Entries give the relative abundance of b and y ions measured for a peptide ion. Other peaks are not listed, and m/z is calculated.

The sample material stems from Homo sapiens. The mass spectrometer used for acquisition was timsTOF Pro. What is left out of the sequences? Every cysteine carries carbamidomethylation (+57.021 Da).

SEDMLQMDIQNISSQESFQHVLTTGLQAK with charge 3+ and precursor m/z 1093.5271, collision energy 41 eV
-----
516.314	74 [y5]
576.233	73 [b5]
704.292	75 [b6]
718.409	62 [y7]
779.915	100 [y14 2+]
831.493	66 [y8]
835.332	67 [b7]
887.460	78 [y16 2+]
930.976	54 [y17 2+]
950.359	37 [b8]
987.518	58 [y18 2+]
1044.540	86 [y19 2+]
1063.443	18 [b9]
1108.569	35 [y20 2+]
1165.111	32 [y21 2+]
1222.624	85 [y22 2+]
1288.145	51 [y23 2+]
1352.174	54 [y24 2+]
1531.750	57 [y27 2+]
-----

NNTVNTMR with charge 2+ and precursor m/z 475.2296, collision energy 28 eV
-----
306.159	35 [y2]
407.207	29 [y3]
429.209	35 [b4]
521.250	100 [y4]
620.318	24 [y5]
644.300	32 [b6]
721.366	12 [y6]
835.409	28 [y7]
-----

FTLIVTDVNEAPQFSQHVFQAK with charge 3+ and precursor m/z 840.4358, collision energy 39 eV
-----
218.150	23 [y2]
249.123	62 [b2]
346.208	27 [y3]
362.207	93 [b3]
429.235	30 [y7 2+]
475.292	100 [b4]
493.277	57 [y4]
546.285	13 [y9 2+]
574.360	48 [b5]
592.345	15 [y5]
610.315	22 [y10 2+]
658.841	94 [y11 2+]
675.408	15 [b6]
694.359	35 [y12 2+]
729.404	60 [y6]
758.881	22 [y13 2+]
790.435	32 [b7]
815.902	19 [y14 2+]
857.463	19 [y7]
865.436	43 [y15 2+]
889.503	14 [b8]
922.950	65 [y16 2+]
944.495	63 [y8]
964.481	16 [b17 2+]
973.474	97 [y17 2+]
1003.546	17 [b9]
1014.015	28 [b18 2+]
1023.008	86 [y18 2+]
1079.550	94 [y19 2+]
1087.549	7 [b19 2+]
1091.563	11 [y9]
1132.589	22 [b10]
1136.092	32 [y20 2+]
1151.579	21 [b20 2+]
1186.616	19 [y21 2+]
1187.097	17 [b21 2+]
1203.626	11 [b11]
1219.622	15 [y10]
1300.678	10 [b12]
1316.675	93 [y11]
1387.712	38 [y12]
1516.754	18 [y13]
1630.797	8 [y14]
-----

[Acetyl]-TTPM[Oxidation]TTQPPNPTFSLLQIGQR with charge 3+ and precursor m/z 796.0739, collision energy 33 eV
-----
303.178	33 [y2]
360.199	22 [y3]
473.283	29 [y4]
531.309	25 [y9 2+]
601.342	100 [y5]
630.359	38 [y11 2+]
687.380	48 [y12 2+]
714.426	93 [y6]
784.433	33 [y14 2+]
827.510	23 [y7]
914.542	32 [y8]
1061.610	20 [y9]
1162.658	14 [y10]
1259.711	17 [y11]
-----

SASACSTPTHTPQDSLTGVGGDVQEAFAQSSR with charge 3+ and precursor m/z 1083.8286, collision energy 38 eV
-----
477.242	86 [y4]
548.279	90 [y5]
676.315	67 [y13 2+]
695.347	90 [y6]
754.360	100 [y15 2+]
863.356	42 [b9]
949.931	38 [b19 2+]
1023.485	16 [y9]
1198.516	83 [b12]
1351.624	45 [y13]
1507.714	37 [y15]
-----

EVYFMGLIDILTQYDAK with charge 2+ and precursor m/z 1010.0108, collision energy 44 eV
-----
229.118	45 [b2]
392.182	100 [b3]
496.240	82 [y4]
539.250	50 [b4]
624.299	65 [y5]
670.291	96 [b5]
725.346	61 [y6]
727.312	84 [b6]
838.430	56 [y7]
840.396	53 [b7]
951.515	85 [y8]
953.480	42 [b8]
1066.542	45 [y9]
1179.626	48 [y10]
1181.591	42 [b10]
1294.675	49 [b11]
1349.731	25 [y12]
1480.772	42 [y13]
-----

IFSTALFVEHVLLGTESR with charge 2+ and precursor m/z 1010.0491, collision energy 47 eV
-----
492.241	100 [y4]
520.277	38 [b5]
549.263	31 [y5]
633.361	72 [b6]
775.431	31 [y7]
780.429	52 [b7]
874.499	87 [y8]
1008.540	38 [b9]
1011.558	28 [y9]
1140.601	57 [y10]
1386.738	20 [y12]
1470.836	35 [b13]
-----

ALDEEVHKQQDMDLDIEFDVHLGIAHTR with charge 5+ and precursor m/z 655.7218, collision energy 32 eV
-----
413.226	11 [y3]
484.263	50 [y4]
502.293	60 [y9 2+]
589.794	91 [b10 2+]
633.341	78 [y11 2+]
654.368	57 [y6]
754.404	30 [y13 2+]
767.452	51 [y7]
770.341	69 [b13 2+]
811.918	49 [y14 2+]
826.883	100 [b14 2+]
868.460	80 [y15 2+]
884.396	42 [b15 2+]
904.511	32 [y8]
922.463	35 [b8]
1003.580	48 [y9]
-----

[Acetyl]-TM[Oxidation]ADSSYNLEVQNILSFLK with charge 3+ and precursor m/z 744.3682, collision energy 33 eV
-----
494.297	77 [y4]
531.321	86 [y9 2+]
607.381	43 [y5]
709.406	41 [y12 2+]
720.465	7 [y6]
834.508	100 [y7]
962.567	79 [y8]
1041.419	52 [b9]
1061.635	34 [y9]
1190.678	24 [y10]
-----

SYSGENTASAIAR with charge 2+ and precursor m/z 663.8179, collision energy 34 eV
-----
430.277	57 [y4]
517.309	96 [y5]
588.346	56 [y6]
689.394	81 [y7]
803.437	67 [y8]
932.480	19 [y9]
989.501	100 [y10]
1076.533	47 [y11]
-----

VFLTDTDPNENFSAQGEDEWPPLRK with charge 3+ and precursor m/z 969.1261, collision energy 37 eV
-----
247.144	100 [b2]
360.228	92 [b3]
576.303	62 [b5]
610.404	70 [y5]
677.350	60 [b6]
756.876	92 [y13 2+]
792.377	43 [b7]
1165.538	43 [y20 2+]
1273.575	69 [y22 2+]
1425.712	50 [y12]
-----